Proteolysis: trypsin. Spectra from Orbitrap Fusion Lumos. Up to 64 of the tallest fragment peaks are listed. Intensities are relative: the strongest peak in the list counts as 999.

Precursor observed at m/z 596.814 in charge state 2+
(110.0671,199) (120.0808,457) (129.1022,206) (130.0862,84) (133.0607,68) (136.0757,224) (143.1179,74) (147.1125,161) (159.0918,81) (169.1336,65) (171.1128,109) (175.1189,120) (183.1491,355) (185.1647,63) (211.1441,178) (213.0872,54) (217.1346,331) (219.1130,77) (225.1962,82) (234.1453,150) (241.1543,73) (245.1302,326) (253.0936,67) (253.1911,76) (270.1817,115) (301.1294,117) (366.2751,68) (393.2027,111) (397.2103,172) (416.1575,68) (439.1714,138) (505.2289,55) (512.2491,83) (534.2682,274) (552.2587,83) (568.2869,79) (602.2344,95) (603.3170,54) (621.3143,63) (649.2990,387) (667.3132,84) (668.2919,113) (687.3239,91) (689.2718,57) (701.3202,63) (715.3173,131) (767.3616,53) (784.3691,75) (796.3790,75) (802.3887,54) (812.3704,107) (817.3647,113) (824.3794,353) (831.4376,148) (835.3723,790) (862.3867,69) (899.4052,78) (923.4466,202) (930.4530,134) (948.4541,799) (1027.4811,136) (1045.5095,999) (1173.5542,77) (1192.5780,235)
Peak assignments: 129.1022 (y1-H2O), 130.0862 (y1-NH3), 136.0757 (imm(Y)), 143.1179 (a2), 147.1125 (y1), 171.1128 (b2), 270.1817 (b3), 505.2289 (y4), 668.2919 (y5), 767.3616 (y6), 824.3794 (y7), 923.4466 (y8)
Match: GLVVGVYDQDK
P(correct): 90%
Next best: none
Modifications: none
Monoisotopic mass: 1191.6136 Da
Share of listed intensity explained: 16%
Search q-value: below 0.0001
Observed mass: 1191.613 Da
Another precursor seems to contribute: FPLWDHYSK (2+, m/z 596.79): 234.1453 (y2), 245.1302 (b2), 397.2103 (y3), 534.2682 (y4), 649.2990 (y5), 796.3790 (b6), 835.3723 (y6), 948.4541 (y7), 1045.5095 (y8)